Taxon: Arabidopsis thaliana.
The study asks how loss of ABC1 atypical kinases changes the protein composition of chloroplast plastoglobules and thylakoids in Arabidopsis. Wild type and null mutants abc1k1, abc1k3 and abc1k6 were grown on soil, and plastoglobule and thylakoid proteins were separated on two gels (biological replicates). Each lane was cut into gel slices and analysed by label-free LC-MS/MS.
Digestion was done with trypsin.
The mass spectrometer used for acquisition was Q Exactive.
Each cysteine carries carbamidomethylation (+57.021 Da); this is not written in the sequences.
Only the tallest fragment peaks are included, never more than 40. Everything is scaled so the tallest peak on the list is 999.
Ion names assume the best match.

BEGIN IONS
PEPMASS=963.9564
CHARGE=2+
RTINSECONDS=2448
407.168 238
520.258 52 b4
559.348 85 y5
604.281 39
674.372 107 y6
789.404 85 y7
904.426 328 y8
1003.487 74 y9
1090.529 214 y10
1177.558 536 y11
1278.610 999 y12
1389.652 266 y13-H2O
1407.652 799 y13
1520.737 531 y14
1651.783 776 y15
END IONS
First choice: FQMLETSSVDDDLADLK
Confidence in the match: 0.99
Modified residues: none; Chemical formula: C82H131N19O32S; Cleavages seen: 11 of 16; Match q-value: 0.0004